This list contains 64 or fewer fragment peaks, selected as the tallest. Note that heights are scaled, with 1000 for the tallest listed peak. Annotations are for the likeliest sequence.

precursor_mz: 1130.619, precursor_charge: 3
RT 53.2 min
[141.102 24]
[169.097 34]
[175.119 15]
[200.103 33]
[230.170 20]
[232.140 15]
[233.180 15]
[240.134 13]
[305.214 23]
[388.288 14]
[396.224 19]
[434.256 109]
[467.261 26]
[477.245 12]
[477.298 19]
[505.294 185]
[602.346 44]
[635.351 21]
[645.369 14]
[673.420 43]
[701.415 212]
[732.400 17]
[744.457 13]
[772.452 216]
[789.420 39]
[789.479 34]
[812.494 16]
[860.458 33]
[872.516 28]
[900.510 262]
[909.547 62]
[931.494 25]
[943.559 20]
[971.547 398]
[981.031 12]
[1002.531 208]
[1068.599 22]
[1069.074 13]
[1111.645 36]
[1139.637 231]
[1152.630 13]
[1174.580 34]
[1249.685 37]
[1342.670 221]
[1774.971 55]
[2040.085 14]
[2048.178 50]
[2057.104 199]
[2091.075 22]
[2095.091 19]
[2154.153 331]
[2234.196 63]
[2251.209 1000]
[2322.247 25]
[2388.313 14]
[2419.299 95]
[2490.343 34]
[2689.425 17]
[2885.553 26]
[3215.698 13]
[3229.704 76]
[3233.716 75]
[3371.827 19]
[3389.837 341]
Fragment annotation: 175.12 [y1], 232.14 [y2], 645.37 [y7], 732.40 [y8], 789.42 [y9], 860.46 [y10], 931.49 [y11], 1002.53 [y12], 1174.58 [y14], 1342.67 [y16], 1774.97 [y17], 2057.10 [y20], 2154.15 [y21], 2251.21 [y22], 2322.25 [y23], 2419.30 [y24], 2490.34 [y25], 2689.43 [y27], 2885.55 [y29], 434.26 [b1], 505.29 [b2], 602.35 [b3], 701.42 [b4], 772.45 [b5], 900.51 [b6], 971.55 [b7], 1068.60 [b8], 1139.64 [b9], 2048.18 [b15], 2388.31 [b19], 2040.09 [y20-17], 1069.07 [y21-17^2+], 2234.20 [y22-17], 1152.63 [y23-18^2+], 477.30 [a2], 673.42 [a4], 744.46 [a5], 872.52 [a6], 943.56 [a7], 1111.65 [a9], 3389.84 [prec], 141.10 [int AP-28], 169.10 [int AP], 200.10 [int AQ], 240.13 [int APA], 396.22 [int PVAQ], 467.26 [int PVAQA], 477.25 [int PPPGQ], 812.49 [int PPGQK(tmtpro)], 909.55 [int PPPGQK(tmtpro)], 305.21 [cleaved tag]
Possible identities:
  (tmtpro)-EAPVAQAPAPPPGQK(tmtpro)PAGDAAAGSGSGVLGR	99%
PTMs: a TMTpro tag on the N-terminus and a TMTpro tag on K15
Formula: C135[13C]14H243N39[15N]4O46
Backbone bonds with an ion: 22 of 30
Observed mass: 3388.835 Da

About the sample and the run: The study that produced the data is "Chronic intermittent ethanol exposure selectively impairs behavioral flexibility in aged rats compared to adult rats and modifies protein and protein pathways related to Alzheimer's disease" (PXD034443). Material from Rattus norvegicus was analysed. Conditions of this sample: material: hippocampus; time: aged (70 weeks old at start); tmt mix: ethanol gavage and water gavage rats; fraction: 23. Protein cleavage by trypsin. Acquisition instrument: Q Exactive HF.